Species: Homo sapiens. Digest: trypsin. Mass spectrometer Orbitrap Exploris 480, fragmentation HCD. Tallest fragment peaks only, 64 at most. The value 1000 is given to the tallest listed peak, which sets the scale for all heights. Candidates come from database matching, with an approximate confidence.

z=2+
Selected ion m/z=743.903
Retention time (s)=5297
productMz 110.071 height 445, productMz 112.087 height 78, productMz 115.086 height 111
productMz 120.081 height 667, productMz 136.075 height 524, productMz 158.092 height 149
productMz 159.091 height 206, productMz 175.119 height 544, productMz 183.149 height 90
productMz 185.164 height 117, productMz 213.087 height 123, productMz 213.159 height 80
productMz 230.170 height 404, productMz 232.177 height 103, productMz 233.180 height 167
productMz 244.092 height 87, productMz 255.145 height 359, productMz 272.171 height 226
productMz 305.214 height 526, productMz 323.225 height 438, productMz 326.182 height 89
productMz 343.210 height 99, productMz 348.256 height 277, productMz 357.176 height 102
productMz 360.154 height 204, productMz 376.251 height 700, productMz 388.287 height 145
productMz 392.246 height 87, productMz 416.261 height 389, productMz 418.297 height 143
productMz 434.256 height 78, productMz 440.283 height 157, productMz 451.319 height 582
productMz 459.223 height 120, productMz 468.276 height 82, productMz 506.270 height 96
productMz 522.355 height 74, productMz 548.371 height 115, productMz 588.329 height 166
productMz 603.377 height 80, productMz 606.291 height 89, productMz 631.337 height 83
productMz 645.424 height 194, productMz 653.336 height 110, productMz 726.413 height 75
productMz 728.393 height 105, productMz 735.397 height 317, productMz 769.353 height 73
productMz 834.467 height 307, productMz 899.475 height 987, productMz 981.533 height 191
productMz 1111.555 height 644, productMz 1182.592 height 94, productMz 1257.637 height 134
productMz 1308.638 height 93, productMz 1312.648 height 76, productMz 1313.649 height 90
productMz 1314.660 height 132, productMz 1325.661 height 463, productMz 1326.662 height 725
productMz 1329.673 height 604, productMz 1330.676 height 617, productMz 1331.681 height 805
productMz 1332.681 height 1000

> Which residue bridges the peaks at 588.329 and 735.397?
The observed gap, 147.068, agrees with the residue mass of phenylalanine (F), 147.068.

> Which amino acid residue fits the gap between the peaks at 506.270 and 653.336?
The step is 147.066; phenylalanine (F) has residue mass 147.068 and matches it.

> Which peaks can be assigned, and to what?
  175.119 y1
  272.171 y2
  343.210 y3
  506.270 y4
  653.336 y5
  899.475 y7
  1111.555 y9
  376.251 b1
  588.329 b3
  735.397 b4
  834.467 b5
  981.533 b6
  158.092 y1-NH3
  255.145 y2-NH3
  326.182 y3-NH3
  348.256 a1
  360.154 int PDF
  459.223 int PDFV
  606.291 int PDFVF
  769.353 int PDFVFY
  112.087 imm. R-NH3
  120.081 imm. F
  136.075 imm. Y
  305.214 tag ion

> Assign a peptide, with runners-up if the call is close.
[+304.2071]-APDFVFYAPR
Match confidence: almost certain, 99%
Next best: none